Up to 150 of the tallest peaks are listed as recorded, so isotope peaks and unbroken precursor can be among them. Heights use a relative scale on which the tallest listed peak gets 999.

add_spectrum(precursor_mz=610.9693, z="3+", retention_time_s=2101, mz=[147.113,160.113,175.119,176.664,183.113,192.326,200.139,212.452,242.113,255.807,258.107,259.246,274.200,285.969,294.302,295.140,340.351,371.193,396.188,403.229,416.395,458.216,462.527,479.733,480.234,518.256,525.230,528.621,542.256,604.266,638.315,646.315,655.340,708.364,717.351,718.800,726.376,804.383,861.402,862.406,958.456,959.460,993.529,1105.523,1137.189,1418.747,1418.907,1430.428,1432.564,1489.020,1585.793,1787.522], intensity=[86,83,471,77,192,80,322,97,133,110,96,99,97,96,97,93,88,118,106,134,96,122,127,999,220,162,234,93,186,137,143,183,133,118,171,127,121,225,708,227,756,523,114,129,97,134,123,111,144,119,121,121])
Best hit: [Carbamidomethyl]-QVQELAFPGSAQDVER (prob. 40%); or QVQE[Carbamidomethyl]LAFPGSAQDVER (prob. 5%); or none of these (prob. 55%)
Localization is not certain.
What each peak is for the leading candidate: 479.733 is y9²⁺, 958.456 is y9, 861.402 is y8, 959.460 is y9+i, 175.119 is y1, 525.230 is b4-NH3, 862.406 is y8+i, 804.383 is y7, 480.234 is y9²⁺+i, 542.256 is b4, 646.315 is y5, 717.351 is y6, 518.256 is y4, 638.315 is b5-NH3, 403.229 is y3, 242.113 is int(PGS), 655.340 is b5, 1105.523 is y10, 726.376 is b6, 371.193 is int(QEL), 708.364 is b6-H2O, 396.188 is b3-NH3, 258.107 is int(QE)

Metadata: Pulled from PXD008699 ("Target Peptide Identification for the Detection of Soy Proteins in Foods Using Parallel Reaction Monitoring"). Origin (species): Glycine max. The study sought target peptides for detecting soy protein in foods such as a cookie matrix using parallel reaction monitoring. Soy ingredients were extracted and digested and analysed by data-dependent discovery LC-MS/MS to find candidate peptides. The sample: material: seed (soy ingredient); extract: Tris-HCl urea DTT PVPP buffer, tryptic digest. Digest: trypsin. Recorded with HCD fragmentation (instrument: Q Exactive).